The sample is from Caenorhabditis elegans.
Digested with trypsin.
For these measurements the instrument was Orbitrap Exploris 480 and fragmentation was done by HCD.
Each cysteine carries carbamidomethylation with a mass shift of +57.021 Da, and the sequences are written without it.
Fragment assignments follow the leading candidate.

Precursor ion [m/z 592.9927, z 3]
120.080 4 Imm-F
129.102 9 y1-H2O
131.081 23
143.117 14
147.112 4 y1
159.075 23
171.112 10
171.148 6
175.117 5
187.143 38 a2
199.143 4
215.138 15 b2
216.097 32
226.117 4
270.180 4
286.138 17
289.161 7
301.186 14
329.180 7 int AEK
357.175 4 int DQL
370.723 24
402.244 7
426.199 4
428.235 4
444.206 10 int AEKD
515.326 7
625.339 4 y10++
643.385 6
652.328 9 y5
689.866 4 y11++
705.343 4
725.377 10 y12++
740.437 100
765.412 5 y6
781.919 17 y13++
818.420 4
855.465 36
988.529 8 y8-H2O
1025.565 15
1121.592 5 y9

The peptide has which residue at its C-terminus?
K = lysine.

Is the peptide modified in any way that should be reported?
Negative.

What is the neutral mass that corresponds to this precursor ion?
(m/z − 1.00728) × 3 = 1775.956 Da.

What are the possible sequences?
TLLAEKDQLIFDKDK (fairly confident)

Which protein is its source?
Protein FAM76A (CELE_K04F10.7, O44772), residues 233 to 247.

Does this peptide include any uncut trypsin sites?
Yes, 2: after K6 and K13.